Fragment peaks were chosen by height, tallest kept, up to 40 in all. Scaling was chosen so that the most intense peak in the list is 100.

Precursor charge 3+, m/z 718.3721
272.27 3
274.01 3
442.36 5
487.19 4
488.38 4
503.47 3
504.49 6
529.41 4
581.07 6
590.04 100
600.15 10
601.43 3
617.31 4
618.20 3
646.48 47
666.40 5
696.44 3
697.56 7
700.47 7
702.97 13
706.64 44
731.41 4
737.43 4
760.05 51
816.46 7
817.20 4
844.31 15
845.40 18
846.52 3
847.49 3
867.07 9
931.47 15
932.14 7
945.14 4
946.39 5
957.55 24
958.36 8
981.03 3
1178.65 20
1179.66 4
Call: QYETINLIPSEQAHSPAVR
Confidence: 99%
PTMs: none
Chemical formula: C94H149N27O31
Share of listed intensity explained: 71%
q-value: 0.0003
Observed mass: 2152.094 Da
Marked peaks: y(4) 442.36, y(5) 529.41, y(6) 666.40, y(7) 737.43, y(11) 1178.65, y(11)++ 590.04, y(12)++ 646.48, y(13)++ 702.97, y(14)++ 760.05, y(15)++ 816.46, y(16)++ 867.07, b(5)-H2O 617.31, b(6)-H2O 731.41, b(7)-NH3 845.40, b(8)-H2O 957.55, b(18)-H2O++ 981.03, y(17)++ or b(17)-H2O++ 931.47, b(7)-NH3 isotope 846.52, b(8)-H2O isotope 958.36, y(11) isotope 1179.66

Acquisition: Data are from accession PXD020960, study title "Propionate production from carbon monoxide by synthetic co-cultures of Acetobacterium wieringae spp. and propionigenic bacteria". The study covers Acetobacterium wieringae and Anaerotignum neopropionicum DSM 3847. Conditions of this sample: strain: Acetobacterium wieringae strain JM + Anaerotignum neopropionicum DSM 3847; material: cell pellet; treatment: carbon monoxide with 20 mM acetate; medium: basal medium with 1 mM formate, 0.1 g/L yeast extract, 20 mM acetate, CO/N2/CO2 (50:30:20) headspace; time: day 4; extract: SDS lysate, in-gel trypsin digest; fraction: gel slice 1. The digesting enzyme was trypsin. Spectra were acquired by CID fragmentation; the instrument was LTQ Orbitrap. Fragment masses are of low resolution, good to about 0.5 m/z.